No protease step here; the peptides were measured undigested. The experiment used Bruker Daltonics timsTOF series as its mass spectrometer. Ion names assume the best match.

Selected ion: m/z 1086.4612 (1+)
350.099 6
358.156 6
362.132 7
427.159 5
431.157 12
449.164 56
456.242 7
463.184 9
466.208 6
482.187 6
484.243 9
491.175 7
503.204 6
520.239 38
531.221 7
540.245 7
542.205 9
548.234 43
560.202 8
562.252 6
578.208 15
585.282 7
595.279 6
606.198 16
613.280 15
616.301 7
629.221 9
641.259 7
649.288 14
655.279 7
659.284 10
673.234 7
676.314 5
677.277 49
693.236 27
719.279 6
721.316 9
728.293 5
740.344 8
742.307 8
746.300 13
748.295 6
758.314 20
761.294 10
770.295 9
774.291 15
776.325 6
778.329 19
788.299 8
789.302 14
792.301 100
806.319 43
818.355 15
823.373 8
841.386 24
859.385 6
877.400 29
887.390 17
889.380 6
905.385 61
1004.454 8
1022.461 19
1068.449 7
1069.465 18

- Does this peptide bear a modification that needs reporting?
  Yes. Modification entry: oxidation on M4.

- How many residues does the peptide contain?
  Number of residues: 9.

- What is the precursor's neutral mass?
  1085.454 Da. Working: subtract the proton mass 1.00728 from the m/z, then multiply by 1.

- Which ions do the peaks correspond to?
  449.16 is b_4; 548.23 is b_5 +V; 677.28 is b_6 +E; 792.30 is b_7 +D; 905.39 is b_8 +L; 431.16 is b_4-H2O; 484.24 is b_5-CH4SO; 613.28 is b_6-CH4SO; 774.29 is b_7-H2O; 841.39 is b_8-CH4SO; 520.24 is a_5; 649.29 is a_6; 877.40 is a_8; 1022.46 is prec-CH4SO; 1068.45 is prec-H2O; 350.10 is internal-SDM[Oxidation]; 358.16 is internal-EDL; 362.13 is internal-DM[Oxidation]V; 491.18 is internal-DM[Oxidation]VE

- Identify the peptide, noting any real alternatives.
  VSDM[Oxidation]VEDLY
Confidence: 0.99
Alternative assignments: none in contention

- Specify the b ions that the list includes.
  b4, b5, b6, b7 and b8.

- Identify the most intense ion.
  The annotation at m/z 792.301 is b_7, which stands for the first 7 residues (VSDMVED), charge 1+.

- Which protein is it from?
  TPR and ankyrin repeat-containing protein 1 (TRANK1, O15050), residues 2844 to 2852.

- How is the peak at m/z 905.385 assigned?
  That peak, m/z 905.385, is b_8: the first 8 residues (VSDMVEDL), charge 1+.